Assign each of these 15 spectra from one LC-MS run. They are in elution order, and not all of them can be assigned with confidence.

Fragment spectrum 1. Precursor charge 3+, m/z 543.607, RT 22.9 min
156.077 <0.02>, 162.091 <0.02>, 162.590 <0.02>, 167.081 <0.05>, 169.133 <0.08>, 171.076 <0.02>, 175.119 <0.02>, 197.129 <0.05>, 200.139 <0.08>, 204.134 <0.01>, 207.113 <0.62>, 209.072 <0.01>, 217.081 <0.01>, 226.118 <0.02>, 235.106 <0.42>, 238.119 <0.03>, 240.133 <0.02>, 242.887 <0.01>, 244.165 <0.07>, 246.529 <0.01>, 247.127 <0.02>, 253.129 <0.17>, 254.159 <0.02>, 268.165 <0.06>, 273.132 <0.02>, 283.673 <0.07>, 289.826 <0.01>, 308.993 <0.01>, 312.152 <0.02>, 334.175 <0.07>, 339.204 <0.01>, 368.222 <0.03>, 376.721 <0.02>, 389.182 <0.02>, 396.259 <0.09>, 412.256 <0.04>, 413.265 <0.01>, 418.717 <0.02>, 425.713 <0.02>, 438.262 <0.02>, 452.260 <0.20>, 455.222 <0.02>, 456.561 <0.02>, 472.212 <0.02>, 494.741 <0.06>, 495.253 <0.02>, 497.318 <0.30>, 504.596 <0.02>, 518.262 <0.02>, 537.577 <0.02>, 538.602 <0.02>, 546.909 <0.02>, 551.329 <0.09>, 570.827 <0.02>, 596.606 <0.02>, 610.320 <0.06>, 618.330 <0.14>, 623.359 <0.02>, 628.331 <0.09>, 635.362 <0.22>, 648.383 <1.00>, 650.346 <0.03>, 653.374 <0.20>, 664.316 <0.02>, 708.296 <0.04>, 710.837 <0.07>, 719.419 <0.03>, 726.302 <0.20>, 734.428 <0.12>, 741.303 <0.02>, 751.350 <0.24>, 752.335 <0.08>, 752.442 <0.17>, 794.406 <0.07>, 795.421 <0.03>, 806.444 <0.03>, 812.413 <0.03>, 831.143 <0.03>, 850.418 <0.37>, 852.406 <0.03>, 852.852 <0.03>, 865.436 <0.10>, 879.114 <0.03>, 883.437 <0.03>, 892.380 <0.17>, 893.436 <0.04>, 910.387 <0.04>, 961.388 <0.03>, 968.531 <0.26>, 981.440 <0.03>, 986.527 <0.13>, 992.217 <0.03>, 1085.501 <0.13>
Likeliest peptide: KT[Phospho]SISEPSAPVAKPH (confidence 45%) / KTS[Phospho]ISEPSAPVAKPH (confidence 35%) / KTSIS[Phospho]EPSAPVAKPH (confidence 15%)
The peaks do not settle the modification site.
Precursor neutral mass: 1627.799 Da
Fragment matches for the first candidate: y1 = 156.077 | y2 = 253.129 | y4 = 452.260 | y5 = 551.329 | y6 = 648.383 | y7 = 719.419 | y8 = 806.444 | b6 = 726.302 | b8 = 910.387 | b9 = 981.440 | b4-H3PO4 = 412.256 | b6-H3PO4 = 628.331 | b6-H2O = 708.296 | b8-H3PO4 = 812.413 | b8-H2O = 892.380 | b9-H3PO4 = 883.437 | internal APV = 268.165 | internal APVA = 339.204 | internal PVAK = 396.259

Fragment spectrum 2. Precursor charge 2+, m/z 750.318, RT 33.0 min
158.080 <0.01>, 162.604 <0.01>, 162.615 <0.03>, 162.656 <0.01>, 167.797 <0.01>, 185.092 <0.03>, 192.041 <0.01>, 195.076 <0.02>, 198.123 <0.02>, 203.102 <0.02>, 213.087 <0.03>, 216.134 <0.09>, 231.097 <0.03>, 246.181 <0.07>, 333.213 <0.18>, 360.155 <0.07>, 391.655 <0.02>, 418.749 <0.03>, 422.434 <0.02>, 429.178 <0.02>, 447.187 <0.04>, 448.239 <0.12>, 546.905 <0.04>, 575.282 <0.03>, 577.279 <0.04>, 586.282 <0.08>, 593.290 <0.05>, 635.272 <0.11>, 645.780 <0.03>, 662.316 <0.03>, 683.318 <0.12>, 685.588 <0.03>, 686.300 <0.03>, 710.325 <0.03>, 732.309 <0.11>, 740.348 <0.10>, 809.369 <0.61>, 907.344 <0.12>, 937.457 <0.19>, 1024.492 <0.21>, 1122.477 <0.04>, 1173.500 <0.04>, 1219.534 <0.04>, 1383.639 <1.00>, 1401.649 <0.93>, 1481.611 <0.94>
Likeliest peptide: ETFSKS[Phospho]YEDSVK (confidence 99%)
Calculated mass: 1498.6229 Da | Precursor neutral mass: 1498.621 Da
Fragment matches: y2 = 246.181 | y3 = 333.213 | y4 = 448.239 | y5 = 577.279 | y6 = 740.348 | y7 = 907.344 | y9 = 1122.477 | y10²⁺ = 635.272 | b2 = 231.097 | b5 = 593.290 | y7-H3PO4 = 809.369 | y8-H3PO4 = 937.457 | y9-H3PO4 = 1024.492 | y10-H3PO4²⁺ = 586.282 | b2-H2O = 213.087 | b3-H2O = 360.155 | b4-H2O = 447.187 | b5-H2O = 575.282 | b6-H3PO4 = 662.316 | a2 = 203.102

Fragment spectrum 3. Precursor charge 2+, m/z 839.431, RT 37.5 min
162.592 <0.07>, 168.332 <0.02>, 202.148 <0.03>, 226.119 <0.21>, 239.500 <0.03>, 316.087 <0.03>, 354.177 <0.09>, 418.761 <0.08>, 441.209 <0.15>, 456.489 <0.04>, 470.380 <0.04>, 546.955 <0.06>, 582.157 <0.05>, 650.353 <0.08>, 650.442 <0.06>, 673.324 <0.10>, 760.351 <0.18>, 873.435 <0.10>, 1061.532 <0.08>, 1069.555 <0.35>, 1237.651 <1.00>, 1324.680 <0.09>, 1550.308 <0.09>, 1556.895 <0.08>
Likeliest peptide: PQQSPAPVLSPGSQER (confidence 90%)
Calculated mass: 1676.8482 Da | Precursor neutral mass: 1676.847 Da
Fragment matches: y6 = 673.324 | y7 = 760.351 | y8 = 873.435 | y10 = 1069.555 | y12 = 1237.651 | y13 = 1324.680 | b2 = 226.119 | b3 = 354.177 | b4 = 441.209

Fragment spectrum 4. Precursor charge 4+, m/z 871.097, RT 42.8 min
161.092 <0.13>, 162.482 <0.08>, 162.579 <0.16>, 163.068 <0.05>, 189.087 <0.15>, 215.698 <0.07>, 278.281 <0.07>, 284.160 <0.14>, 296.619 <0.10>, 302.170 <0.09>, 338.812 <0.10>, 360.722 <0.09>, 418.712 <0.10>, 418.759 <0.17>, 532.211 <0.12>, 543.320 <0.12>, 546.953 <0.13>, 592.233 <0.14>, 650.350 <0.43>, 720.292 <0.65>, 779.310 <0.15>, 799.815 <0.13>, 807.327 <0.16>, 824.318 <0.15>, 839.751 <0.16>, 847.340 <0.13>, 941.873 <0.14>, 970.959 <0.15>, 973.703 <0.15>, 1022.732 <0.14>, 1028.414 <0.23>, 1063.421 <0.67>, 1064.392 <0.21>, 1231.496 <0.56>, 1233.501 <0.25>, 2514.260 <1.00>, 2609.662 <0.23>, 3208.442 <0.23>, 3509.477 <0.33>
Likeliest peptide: TSIDFSENHN[Deamidated]GNSGHS[Phospho]GPSRSPAPMDQPC[Carbamidomethyl]C[Carbamidomethyl]R as its M+1 isotope (confidence 40%) / TSIDFSEN[Deamidated]HNGNSGHS[Phospho]GPSRSPAPMDQPC[Carbamidomethyl]C[Carbamidomethyl]R as its M+1 isotope (confidence 10%) / TSIDFSENHNGN[Deamidated]SGHS[Phospho]GPSRSPAPMDQPC[Carbamidomethyl]C[Carbamidomethyl]R as its M+1 isotope (confidence 5%) / TSIDFSENHNGNSGHSGPSRS[Phospho]PAPMDQPC[Carbamidomethyl]C[Carbamidomethyl]R as its M+2 isotope (confidence 5%)
Precursor neutral mass: 3480.359 Da (M+1 peak)
Fragment matches for the first candidate: y4 = 592.233 | y4²⁺ = 296.619 | y5 = 720.292 | y8 = 1063.421 | y8²⁺ = 532.211 | y10 = 1231.496 | y16²⁺ = 941.873 | b2 = 189.087 | b3 = 302.170 | b15²⁺ = 799.815 | b3-H2O = 284.160 | a2 = 161.092

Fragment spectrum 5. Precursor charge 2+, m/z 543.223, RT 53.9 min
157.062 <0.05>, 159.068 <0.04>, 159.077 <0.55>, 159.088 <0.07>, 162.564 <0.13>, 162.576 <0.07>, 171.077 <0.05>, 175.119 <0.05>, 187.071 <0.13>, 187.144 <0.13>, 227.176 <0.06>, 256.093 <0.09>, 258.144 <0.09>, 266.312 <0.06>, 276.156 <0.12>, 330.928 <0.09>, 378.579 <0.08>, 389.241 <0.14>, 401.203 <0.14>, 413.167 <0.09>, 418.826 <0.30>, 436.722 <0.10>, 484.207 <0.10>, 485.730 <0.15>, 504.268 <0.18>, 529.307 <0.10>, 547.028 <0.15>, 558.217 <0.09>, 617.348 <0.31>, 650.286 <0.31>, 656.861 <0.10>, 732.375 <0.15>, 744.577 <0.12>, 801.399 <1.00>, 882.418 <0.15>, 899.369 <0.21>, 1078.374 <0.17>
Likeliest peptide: DAS[Phospho]DLDIEK (confidence 99%)
Calculated mass: 1084.4326 Da | Precursor neutral mass: 1084.431 Da
Fragment matches: y2 = 276.156 | y3 = 389.241 | y4 = 504.268 | y5 = 617.348 | y6 = 732.375 | y7 = 899.369 | b2 = 187.071 | y2-H2O = 258.144 | y7-H3PO4 = 801.399 | y7-H3PO4²⁺ = 401.203 | y8-H3PO4²⁺ = 436.722 | b3-H3PO4 = 256.093 | b5-H3PO4 = 484.207 | a2 = 159.077

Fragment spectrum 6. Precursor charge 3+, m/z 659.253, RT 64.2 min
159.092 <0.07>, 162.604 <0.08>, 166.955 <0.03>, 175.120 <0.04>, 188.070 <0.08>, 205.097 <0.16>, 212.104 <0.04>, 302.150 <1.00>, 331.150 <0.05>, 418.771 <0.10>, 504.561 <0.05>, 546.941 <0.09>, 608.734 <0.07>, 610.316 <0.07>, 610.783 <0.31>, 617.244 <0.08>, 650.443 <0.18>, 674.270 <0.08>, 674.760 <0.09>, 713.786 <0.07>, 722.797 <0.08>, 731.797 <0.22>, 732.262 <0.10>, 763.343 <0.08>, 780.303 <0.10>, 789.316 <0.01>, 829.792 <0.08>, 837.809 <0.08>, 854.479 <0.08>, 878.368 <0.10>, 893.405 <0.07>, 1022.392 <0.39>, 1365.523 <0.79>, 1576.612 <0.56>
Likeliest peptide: NPHREEDGS[Phospho]GGDLDDPW (confidence 99%)
Calculated mass: 1974.7381 Da | Precursor neutral mass: 1974.737 Da
Fragment matches: y1 = 205.097 | y2 = 302.150 | b2 = 212.104 | b6 = 763.343 | b7 = 878.368 | b11²⁺ = 608.734 | b14²⁺ = 780.303 | b15²⁺ = 837.809 | b3-H2O = 331.150 | b12-H3PO4²⁺ = 617.244 | b13-H2O²⁺ = 713.786 | b15-H3PO4 = 1576.612 | Imm-W = 159.092

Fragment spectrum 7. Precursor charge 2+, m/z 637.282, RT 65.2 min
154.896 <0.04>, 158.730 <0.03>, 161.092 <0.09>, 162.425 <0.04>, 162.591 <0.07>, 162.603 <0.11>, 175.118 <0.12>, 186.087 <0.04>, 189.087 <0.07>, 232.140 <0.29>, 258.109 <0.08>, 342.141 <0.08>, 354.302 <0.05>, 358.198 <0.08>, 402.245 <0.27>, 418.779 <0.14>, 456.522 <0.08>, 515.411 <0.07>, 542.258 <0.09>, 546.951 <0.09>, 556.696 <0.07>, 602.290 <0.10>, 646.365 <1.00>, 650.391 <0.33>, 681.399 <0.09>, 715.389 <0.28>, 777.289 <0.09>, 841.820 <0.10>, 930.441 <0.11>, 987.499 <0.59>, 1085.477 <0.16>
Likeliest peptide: STSGQS[Phospho]PFGLGR (confidence 99%)
Calculated mass: 1272.5500 Da | Precursor neutral mass: 1272.549 Da
Fragment matches: y1 = 175.118 | y2 = 232.140 | y4 = 402.245 | y6 = 646.365 | y10 = 1085.477 | b2 = 189.087 | y7-H3PO4 = 715.389 | y7-H3PO4²⁺ = 358.198 | y10-H3PO4 = 987.499 | b3-H2O = 258.109 | a2 = 161.092 | internal GQ = 186.087

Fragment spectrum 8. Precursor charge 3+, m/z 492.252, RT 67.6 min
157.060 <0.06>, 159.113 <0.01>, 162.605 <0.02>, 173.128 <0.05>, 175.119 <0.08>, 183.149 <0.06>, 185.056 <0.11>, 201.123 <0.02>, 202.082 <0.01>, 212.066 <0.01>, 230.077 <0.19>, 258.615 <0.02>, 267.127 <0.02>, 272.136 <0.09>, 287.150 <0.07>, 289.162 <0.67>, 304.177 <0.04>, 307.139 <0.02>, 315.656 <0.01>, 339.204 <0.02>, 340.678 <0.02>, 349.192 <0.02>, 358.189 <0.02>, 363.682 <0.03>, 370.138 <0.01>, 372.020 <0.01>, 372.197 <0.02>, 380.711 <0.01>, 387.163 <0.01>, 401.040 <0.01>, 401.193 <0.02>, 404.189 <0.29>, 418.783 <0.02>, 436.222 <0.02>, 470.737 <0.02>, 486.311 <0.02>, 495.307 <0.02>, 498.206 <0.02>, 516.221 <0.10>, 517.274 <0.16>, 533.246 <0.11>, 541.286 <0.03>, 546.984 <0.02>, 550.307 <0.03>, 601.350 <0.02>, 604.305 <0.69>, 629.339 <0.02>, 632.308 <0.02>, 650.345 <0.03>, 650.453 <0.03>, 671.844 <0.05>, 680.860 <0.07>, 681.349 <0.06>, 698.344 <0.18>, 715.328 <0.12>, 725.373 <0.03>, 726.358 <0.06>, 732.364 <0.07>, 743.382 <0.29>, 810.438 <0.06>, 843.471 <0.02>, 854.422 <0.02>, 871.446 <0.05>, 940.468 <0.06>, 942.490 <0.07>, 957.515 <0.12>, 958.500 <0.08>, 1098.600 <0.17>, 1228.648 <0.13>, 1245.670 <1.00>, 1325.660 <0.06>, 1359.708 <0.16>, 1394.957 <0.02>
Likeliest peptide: NN[Deamidated]FRPLQSLDNR (confidence 90%) / N[Deamidated]NFRPLQSLDNR (confidence 10%)
The peaks do not settle the modification site.
Calculated mass: 1473.7324 Da | Precursor neutral mass: 1473.734 Da
Fragment matches for the first candidate: y1 = 175.119 | y2 = 289.162 | y3 = 404.189 | y4 = 517.274 | y5 = 604.305 | y6 = 732.364 | y9 = 1098.600 | y10 = 1245.670 | b2 = 230.077 | b4 = 533.246 | b4²⁺ = 267.127 | b5²⁺ = 315.656 | b6 = 743.382 | b6²⁺ = 372.197 | b7 = 871.446 | b7²⁺ = 436.222 | y2-NH3 = 272.136 | y3-NH3 = 387.163 | y9-NH3²⁺ = 541.286 | y10-NH3 = 1228.648 | y11-H2O²⁺ = 671.844 | b2-H2O = 212.066 | b4-NH3 = 516.221 | b4-NH3²⁺ = 258.615 | b5-NH3²⁺ = 307.139 | b6-H2O = 725.373 | b6-NH3 = 726.358 | b6-NH3²⁺ = 363.682 | b7-NH3 = 854.422 | b8-H2O = 940.468 | b8-H2O²⁺ = 470.737 | a2 = 202.082 | internal SL-CO = 173.128 | internal SL = 201.123 | internal FR = 304.177 | internal PLQ = 339.204 | internal RPLQ = 495.307

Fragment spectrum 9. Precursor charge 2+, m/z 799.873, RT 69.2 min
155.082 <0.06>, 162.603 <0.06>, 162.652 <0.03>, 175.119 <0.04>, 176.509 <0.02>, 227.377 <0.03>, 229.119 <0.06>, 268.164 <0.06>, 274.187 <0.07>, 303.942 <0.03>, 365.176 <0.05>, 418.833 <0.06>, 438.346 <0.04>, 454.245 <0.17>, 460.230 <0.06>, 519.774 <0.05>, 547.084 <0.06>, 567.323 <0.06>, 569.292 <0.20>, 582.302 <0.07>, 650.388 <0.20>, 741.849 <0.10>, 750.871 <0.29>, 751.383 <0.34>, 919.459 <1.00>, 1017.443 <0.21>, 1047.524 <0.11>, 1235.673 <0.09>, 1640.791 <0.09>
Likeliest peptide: GPIWQPS[Phospho]ADKYTR (confidence 98%)
Calculated mass: 1597.7290 Da | Precursor neutral mass: 1597.731 Da
Fragment matches: y1 = 175.119 | y4 = 567.323 | y8 = 1017.443 | b2 = 155.082 | b3 = 268.164 | b4 = 454.245 | b5 = 582.302 | y8-H3PO4 = 919.459 | y8-H3PO4²⁺ = 460.230 | y9-H3PO4 = 1047.524

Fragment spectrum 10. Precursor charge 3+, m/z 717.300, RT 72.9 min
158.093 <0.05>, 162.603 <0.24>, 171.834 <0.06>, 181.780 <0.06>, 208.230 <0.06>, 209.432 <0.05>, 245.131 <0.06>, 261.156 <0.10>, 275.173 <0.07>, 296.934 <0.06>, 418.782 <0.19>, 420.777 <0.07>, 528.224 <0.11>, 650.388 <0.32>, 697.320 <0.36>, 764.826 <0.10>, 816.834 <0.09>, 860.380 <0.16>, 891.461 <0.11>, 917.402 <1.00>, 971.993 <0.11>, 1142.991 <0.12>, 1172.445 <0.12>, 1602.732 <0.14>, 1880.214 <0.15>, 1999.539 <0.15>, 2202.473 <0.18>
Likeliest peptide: N[Deamidated]GGSFNQPMNNAGYGSYENK (confidence 40%) / NGGSFN[Deamidated]QPMNNAGYGSYENK (confidence 5%) / NGGSFNQPMN[Deamidated]NAGYGSYENK (confidence 5%)
Precursor neutral mass: 2148.878 Da
Fragment matches for the first candidate: y2 = 261.156 | y6 = 697.320 | y7 = 860.380 | y8 = 917.402 | internal PMNNA = 528.224

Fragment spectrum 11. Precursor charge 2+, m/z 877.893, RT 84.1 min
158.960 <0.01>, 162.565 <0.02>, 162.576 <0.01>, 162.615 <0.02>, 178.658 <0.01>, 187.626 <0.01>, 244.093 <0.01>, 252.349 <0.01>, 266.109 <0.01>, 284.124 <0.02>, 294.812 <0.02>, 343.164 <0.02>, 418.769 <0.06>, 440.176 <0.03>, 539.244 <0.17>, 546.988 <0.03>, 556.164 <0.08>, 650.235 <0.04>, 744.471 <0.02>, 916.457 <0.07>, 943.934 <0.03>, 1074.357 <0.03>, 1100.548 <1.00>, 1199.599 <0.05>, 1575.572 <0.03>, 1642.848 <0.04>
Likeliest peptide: S[Phospho]SSVDVPSPGGMSAVAAR (confidence 35%) / SSS[Phospho]VDVPSPGGMSAVAAR (confidence 30%) / SS[Phospho]SVDVPSPGGMSAVAAR (confidence 20%)
The peaks do not settle the modification site.
Precursor neutral mass: 1753.771 Da
Fragment matches for the first candidate: y10 = 916.457 | y12 = 1100.548 | y13 = 1199.599 | b5 = 556.164 | b3-H3PO4 = 244.093 | b4-H3PO4 = 343.164

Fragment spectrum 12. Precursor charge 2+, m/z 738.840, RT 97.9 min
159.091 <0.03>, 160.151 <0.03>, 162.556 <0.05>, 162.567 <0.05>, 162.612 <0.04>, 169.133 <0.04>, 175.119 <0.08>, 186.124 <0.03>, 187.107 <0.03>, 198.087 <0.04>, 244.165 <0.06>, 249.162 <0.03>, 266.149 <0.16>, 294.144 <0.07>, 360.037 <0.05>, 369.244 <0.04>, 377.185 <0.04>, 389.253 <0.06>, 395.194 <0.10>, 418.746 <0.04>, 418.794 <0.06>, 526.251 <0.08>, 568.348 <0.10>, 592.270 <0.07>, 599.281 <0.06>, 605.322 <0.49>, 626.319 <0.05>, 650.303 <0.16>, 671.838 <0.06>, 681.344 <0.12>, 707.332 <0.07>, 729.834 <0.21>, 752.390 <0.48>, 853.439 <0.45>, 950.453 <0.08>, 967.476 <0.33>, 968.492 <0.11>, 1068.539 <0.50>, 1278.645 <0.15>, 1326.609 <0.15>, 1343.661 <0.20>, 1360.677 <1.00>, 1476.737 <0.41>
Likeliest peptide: QS[Phospho]LTNTFSETLR (confidence 99%)
Calculated mass: 1475.6657 Da | Precursor neutral mass: 1475.665 Da
Fragment matches: y1 = 175.119 | y3 = 389.253 | y5 = 605.322 | y6 = 752.390 | y7 = 853.439 | y8 = 967.476 | y9 = 1068.539 | y8-NH3 = 950.453 | b2-H3PO4 = 198.087 | b5-H3PO4 = 526.251 | prec-H2O²⁺ = 729.834

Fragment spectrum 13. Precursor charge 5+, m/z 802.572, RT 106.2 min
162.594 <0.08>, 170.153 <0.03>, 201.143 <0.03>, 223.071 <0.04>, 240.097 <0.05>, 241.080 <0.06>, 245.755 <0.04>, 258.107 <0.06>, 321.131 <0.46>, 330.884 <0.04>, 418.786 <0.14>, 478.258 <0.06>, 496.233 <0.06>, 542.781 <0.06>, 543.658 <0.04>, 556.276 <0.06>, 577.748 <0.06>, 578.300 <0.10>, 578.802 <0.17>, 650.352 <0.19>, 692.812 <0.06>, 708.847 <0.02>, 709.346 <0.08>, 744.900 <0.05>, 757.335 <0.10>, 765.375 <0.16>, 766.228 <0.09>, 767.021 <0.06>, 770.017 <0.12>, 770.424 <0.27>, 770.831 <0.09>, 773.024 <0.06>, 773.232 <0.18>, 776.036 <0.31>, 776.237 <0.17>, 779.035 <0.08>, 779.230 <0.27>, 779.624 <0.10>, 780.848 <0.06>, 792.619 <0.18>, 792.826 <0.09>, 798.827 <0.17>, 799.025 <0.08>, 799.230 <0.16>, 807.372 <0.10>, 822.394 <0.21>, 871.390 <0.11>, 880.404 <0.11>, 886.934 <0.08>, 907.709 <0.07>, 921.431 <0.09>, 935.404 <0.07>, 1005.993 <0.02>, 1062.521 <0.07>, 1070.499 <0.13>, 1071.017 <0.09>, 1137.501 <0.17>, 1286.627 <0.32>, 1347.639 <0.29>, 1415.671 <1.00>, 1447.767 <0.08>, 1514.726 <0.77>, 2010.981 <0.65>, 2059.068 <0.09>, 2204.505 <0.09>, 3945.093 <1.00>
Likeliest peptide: GS[Phospho]LHKHELAEAMEVEQEGLVEHQPLEQDDLNFEK (confidence 90%)
Calculated mass: 4007.8248 Da | Precursor neutral mass: 4007.824 Da
Fragment matches: y5 = 650.352 | y6 = 765.375 | y7 = 880.404 | y9 = 1137.501 | y11 = 1347.639 | y17 = 2010.981 | y17²⁺ = 1005.993 | y18²⁺ = 1070.499 | b12²⁺ = 692.812 | b13²⁺ = 757.335 | b15²⁺ = 871.390 | b16²⁺ = 935.404 | b9-H3PO4²⁺ = 478.258 | b10-H3PO4²⁺ = 542.781 | b11-H3PO4²⁺ = 578.300 | b12-H3PO4 = 1286.627 | b13-H3PO4 = 1415.671 | b14-H3PO4 = 1514.726 | b15-H3PO4²⁺ = 822.394 | internal EQ-H2O = 240.097 | internal EQ = 258.107

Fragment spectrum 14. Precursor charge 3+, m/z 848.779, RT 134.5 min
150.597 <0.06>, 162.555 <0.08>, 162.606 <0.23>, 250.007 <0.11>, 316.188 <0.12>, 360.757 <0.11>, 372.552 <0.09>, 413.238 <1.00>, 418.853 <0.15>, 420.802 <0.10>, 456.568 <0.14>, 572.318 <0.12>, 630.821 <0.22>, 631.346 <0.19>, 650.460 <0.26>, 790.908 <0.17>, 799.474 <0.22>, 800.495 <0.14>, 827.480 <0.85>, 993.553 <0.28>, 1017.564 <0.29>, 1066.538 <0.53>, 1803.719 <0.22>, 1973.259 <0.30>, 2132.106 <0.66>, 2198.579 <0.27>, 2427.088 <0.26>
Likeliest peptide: RYPLTPVPS[Phospho]PPSTPHPTLIPPLS (confidence 45%) / RYPLTPVPSPPST[Phospho]PHPTLIPPLS (confidence 10%)
The peaks do not settle the modification site.
Precursor neutral mass: 2543.315 Da
Fragment matches for the first candidate: y3 = 316.188 | y4 = 413.238 | b5 = 631.346 | b7 = 827.480 | b19 = 2132.106 | b19²⁺ = 1066.538 | b9-H3PO4 = 993.553 | b19-H3PO4²⁺ = 1017.564

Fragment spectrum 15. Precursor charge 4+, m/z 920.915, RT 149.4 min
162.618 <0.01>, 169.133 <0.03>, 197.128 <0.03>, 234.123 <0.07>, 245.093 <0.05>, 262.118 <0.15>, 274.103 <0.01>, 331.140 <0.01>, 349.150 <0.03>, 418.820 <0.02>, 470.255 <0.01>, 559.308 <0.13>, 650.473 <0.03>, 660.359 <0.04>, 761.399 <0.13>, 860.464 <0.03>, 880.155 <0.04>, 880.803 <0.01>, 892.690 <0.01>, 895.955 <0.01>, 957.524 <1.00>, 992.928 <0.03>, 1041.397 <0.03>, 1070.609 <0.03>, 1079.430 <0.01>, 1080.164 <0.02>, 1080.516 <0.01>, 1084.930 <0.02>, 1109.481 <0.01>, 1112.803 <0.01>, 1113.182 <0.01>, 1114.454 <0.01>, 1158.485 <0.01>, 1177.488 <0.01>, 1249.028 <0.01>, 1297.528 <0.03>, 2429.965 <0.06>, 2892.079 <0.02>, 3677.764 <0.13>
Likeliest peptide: NFSPLATDIM[Oxidation]SHTC[Carbamidomethyl]GSLDES[Phospho]ADYLPVTTPSVEK as its M+2 isotope (confidence 20%) / NFSPLATDIM[Oxidation]S[Phospho]HTC[Carbamidomethyl]GSLDESADYLPVTTPSVEK as its M+2 isotope (confidence 20%) / NFSPLATDIM[Oxidation]SHTC[Carbamidomethyl]GS[Phospho]LDESADYLPVTTPSVEK as its M+2 isotope (confidence 20%) / NFSPLAT[Phospho]DIM[Oxidation]SHTC[Carbamidomethyl]GSLDESADYLPVTTPSVEK as its M+2 isotope (confidence 10%)
The peaks do not settle the modification site.
Precursor neutral mass: 3679.631 Da (M+2 peak)
Fragment matches for the first candidate: y5 = 559.308 | y6 = 660.359 | y7 = 761.399 | y8 = 860.464 | y9 = 957.524 | y10 = 1070.609 | b2 = 262.118 | b3 = 349.150 | b2-NH3 = 245.093 | b3-H2O = 331.140 | a2 = 234.123 | internal PV-CO = 169.133 | internal PV = 197.128

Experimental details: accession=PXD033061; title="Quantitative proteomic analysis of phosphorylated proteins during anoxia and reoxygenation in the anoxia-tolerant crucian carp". The sample analysed here came from Carassius carassius. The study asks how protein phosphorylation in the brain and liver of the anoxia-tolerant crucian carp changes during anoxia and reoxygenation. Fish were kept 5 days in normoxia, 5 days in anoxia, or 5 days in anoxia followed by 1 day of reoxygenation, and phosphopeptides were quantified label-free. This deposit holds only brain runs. Proteins were cut into peptides with trypsin. These spectra were measured on Q Exactive.